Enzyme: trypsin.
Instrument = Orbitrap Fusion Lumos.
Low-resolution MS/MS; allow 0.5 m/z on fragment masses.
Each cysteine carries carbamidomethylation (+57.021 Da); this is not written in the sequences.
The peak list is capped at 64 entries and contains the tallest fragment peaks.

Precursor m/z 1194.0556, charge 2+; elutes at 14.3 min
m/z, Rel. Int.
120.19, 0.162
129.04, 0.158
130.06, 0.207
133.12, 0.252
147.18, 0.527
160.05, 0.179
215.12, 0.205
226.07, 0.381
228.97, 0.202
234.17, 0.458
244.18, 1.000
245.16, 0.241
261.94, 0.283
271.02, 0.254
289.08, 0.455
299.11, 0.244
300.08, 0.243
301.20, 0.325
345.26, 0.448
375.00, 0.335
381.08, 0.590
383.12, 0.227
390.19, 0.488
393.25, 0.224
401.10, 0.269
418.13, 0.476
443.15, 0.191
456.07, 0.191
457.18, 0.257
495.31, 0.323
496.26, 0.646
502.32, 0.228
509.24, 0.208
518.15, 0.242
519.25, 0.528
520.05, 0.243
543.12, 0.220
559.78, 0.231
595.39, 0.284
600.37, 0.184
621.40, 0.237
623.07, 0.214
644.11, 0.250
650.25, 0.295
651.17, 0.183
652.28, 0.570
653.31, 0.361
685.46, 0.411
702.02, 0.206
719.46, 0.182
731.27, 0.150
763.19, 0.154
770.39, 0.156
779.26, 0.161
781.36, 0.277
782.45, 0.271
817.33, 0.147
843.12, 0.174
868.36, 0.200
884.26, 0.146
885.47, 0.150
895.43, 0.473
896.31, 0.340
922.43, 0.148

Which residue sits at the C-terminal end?
Lysine, symbol K.

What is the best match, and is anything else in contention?
MTCQEFIANLQGVNEGVDFSK (very strong)

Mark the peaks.
y1 (147.18) | y2 (234.17) | y4 (496.26) | y5 (595.39) | y6 (652.28) | y7 (781.36) | y8 (895.43) | b3 (393.25) | b5 (650.25) | y1-H2O (129.04) | y1-NH3 (130.06) | b2-H2O (215.12) | b6-H2O (779.26) | Imm-F (120.19) | y8 isotope (896.31)

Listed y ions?
y1, y2, y4, y5, y6, y7 and y8.

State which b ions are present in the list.
b3 and b5.